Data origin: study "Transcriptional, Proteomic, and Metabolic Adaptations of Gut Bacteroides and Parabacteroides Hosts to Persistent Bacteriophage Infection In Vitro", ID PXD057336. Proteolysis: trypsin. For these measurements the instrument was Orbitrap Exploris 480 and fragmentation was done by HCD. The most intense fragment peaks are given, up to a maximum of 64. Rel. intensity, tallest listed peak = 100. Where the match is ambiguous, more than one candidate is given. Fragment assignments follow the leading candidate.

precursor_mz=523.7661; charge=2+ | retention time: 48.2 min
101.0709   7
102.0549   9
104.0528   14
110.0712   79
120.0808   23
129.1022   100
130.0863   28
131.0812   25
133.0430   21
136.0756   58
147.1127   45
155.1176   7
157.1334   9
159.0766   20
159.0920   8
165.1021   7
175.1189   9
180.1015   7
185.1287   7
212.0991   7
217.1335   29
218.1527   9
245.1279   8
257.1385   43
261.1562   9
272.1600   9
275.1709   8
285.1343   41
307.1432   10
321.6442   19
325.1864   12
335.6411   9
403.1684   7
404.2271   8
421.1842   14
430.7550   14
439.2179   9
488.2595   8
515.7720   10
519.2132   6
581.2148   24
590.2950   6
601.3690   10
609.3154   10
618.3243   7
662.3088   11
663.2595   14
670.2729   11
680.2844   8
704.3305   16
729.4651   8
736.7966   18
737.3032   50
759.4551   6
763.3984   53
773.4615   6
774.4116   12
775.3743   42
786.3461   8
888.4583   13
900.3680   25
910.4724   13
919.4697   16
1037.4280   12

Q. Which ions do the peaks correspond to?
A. 147.1127 -> y1 +K, 275.1709 -> y2 +Q, 590.2950 -> y4 +WE, 704.3305 -> y5 +N, 775.3743 -> y6 +A, 888.4583 -> y7 +I, 159.0766 -> b2 +SA, 272.1600 -> b3 +I, 129.1022 -> y1-18, 130.0863 -> y1-17, 325.1864 -> b4-18, 131.0812 -> a2, 101.0709 -> Q immonium, 102.0549 -> E immonium, 159.0920 -> W immonium

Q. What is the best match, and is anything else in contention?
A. SAIANWEQK (0.99)

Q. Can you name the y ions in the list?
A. y1, y2, y4, y5, y6 and y7.